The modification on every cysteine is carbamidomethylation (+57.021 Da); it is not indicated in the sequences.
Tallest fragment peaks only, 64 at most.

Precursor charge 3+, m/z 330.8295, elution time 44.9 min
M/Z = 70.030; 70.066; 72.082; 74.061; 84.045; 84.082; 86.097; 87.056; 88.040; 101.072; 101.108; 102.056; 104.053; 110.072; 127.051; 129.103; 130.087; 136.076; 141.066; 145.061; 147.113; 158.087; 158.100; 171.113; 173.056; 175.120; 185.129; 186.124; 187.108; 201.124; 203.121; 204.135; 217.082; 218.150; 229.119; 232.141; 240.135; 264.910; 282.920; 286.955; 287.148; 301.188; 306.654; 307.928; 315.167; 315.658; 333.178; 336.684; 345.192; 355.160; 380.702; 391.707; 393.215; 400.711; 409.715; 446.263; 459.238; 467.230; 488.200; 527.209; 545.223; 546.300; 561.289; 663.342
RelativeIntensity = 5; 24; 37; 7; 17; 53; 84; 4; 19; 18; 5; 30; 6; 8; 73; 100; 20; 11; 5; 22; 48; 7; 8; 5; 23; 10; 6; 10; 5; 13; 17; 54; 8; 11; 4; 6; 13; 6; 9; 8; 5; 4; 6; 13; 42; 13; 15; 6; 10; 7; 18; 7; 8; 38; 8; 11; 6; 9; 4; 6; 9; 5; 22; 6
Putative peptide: GDEKDLEGK - near certain
Monoisotopic mass: 989.4666 Da; Error: +0.1 ppm; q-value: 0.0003
Ion assignments: 74.061 is y1^2 | 84.045 is imm(E-H2O) | 84.082 is imm(K-NH3) | 86.097 is imm(L/I) | 88.040 is imm(D) | 101.108 is imm(K) | 102.056 is imm(E) | 129.103 is y1-H2O | 130.087 is y1-NH3 | 145.061 is a2 | 147.113 is y1 | 158.087 is y3-H2O^2 | 173.056 is b2 | 186.124 is y2-H2O | 187.108 is y2-NH3 | 201.124 is internal-DL-CO | 204.135 is y2 | 229.119 is internal-DL | 315.167 is y3-H2O | 333.178 is y3 | 336.684 is y6-NH3^2 | 345.192 is y6^2 | 400.711 is y7-H2O^2 | 409.715 is y7^2 | 446.263 is y4 | 467.230 is y8^2 | 488.200 is internal-DEKD | 527.209 is b5-H2O | 545.223 is b5 | 561.289 is y5

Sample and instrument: Organism(s): Saccharomyces cerevisiae. Recorded for this sample: treatment: anti-FLAG pull-down (bait Xrn1-FLAG); extract: SDS-PAGE in-gel tryptic digest. Protease used: trypsin. The instrument in this experiment was Q Exactive; ions were fragmented by HCD.